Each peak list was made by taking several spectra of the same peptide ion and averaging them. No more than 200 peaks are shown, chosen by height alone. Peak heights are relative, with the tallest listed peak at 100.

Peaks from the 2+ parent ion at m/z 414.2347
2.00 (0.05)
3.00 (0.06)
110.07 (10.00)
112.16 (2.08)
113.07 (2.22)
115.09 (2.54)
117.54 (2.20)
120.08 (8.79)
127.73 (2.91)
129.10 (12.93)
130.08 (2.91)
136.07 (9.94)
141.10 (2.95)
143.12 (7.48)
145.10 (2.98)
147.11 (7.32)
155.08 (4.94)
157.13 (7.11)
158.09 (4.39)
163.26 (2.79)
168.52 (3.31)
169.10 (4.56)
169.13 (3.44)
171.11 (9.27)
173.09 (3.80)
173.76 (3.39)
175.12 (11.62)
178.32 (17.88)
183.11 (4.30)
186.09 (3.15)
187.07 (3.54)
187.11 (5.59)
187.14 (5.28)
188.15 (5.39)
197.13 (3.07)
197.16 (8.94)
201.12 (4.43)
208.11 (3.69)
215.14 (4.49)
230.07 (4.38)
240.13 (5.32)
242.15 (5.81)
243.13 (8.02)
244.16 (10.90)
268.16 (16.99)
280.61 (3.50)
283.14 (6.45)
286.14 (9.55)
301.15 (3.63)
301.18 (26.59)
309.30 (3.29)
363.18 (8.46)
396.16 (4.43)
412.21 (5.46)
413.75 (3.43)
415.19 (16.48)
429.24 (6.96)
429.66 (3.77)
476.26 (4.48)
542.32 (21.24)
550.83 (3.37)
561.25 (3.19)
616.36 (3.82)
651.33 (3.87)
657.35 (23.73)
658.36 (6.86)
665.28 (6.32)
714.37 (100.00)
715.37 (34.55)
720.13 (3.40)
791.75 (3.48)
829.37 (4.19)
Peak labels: 147.11 is y(1); 244.16 is y(2); 301.18 is y(3); 429.24 is y(4); 542.32 is y(5); 657.35 is y(6); 714.37 is y(7); 171.11 is b(2); 286.14 is b(3); 129.10 is y(1)-H2O; 130.08 is y(1)-NH3; 412.21 is y(4)-NH3; 143.12 is a(2); 155.08 is GP internal; 158.09 is QG-CO internal; 186.09 is QG internal; 242.15 is LQ internal; 283.14 is QGP internal; 658.36 is y(6) isotope; 715.37 is y(7) isotope
ID: LGDLQGPK
Assignment confidence: almost certain, 99%
Formula: C36H62N10O12
Cleavages seen: 7 of 7

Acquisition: Origin (species): Escherichia coli. The data were collected using HCD fragmentation.